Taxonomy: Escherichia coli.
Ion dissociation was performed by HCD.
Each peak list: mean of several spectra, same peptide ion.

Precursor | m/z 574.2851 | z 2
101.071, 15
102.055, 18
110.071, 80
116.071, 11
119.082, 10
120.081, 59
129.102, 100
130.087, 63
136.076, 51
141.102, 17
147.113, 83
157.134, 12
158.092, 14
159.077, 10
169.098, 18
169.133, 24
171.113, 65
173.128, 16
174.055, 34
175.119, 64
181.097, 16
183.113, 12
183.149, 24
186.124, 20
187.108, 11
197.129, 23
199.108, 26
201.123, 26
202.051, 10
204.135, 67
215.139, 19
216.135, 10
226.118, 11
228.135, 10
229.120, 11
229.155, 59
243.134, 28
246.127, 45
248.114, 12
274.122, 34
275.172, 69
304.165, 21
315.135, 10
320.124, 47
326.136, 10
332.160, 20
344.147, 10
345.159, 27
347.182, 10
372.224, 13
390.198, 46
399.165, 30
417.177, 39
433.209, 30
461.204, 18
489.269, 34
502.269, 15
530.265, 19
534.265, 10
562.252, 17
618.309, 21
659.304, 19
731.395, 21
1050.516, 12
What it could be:
* PTW[+31.9898]LEVDAGK (0.99)
PTMs: dioxidation on W3; Molecular formula: C51H78N12O18; Theoretical neutral mass: 1146.5557 Da; Explained intensity: 49%; Bond coverage: 9 of 9; Source protein: Small ribosomal subunit protein uS4 (rpsD, P0A7V8); Location: 168-177
Peak identities:
101.071, 15 "n/a"
102.055, 18 "Imm-E"
110.071, 80 "n/a"
116.071, 11 "n/a"
119.082, 10 "n/a"
120.081, 59 "n/a"
129.102, 100 "y1-H2O"
130.087, 63 "y1-NH3"
136.076, 51 "n/a"
141.102, 17 "n/a"
147.113, 83 "y1"
157.134, 12 "n/a"
158.092, 14 "n/a"
159.077, 10 "n/a"
169.098, 18 "n/a"
169.133, 24 "n/a"
171.113, 65 "a2"
173.128, 16 "n/a"
174.055, 34 "n/a"
175.119, 64 "n/a"
181.097, 16 "b2-H2O"
183.113, 12 "n/a"
183.149, 24 "n/a"
186.124, 20 "y2-H2O"
187.108, 11 "y2-NH3"
197.129, 23 "n/a"
199.108, 26 "b2"
201.123, 26 "n/a"
202.051, 10 "n/a"
204.135, 67 "y2"
215.139, 19 "n/a"
216.135, 10 "n/a"
226.118, 11 "n/a"
228.135, 10 "n/a"
229.120, 11 "n/a"
229.155, 59 "n/a"
243.134, 28 "n/a"
246.127, 45 "n/a"
248.114, 12 "n/a"
274.122, 34 "n/a"
275.172, 69 "y3"
304.165, 21 "n/a"
315.135, 10 "n/a"
320.124, 47 "n/a"
326.136, 10 "internal-EVD-H2O"
332.160, 20 "n/a"
344.147, 10 "internal-EVD"
345.159, 27 "n/a"
347.182, 10 "n/a"
372.224, 13 "n/a"
390.198, 46 "y4"
399.165, 30 "b3-H2O"
417.177, 39 "b3"
433.209, 30 "internal-TW[+31.9898]L"
461.204, 18 "internal-W[+31.9898]LE"
489.269, 34 "y5"
502.269, 15 "a4"
530.265, 19 "b4"
534.265, 10 "n/a"
562.252, 17 "internal-TW[+31.9898]LE"
618.309, 21 "y6"
659.304, 19 "b5"
731.395, 21 "y7"
1050.516, 12 "y9"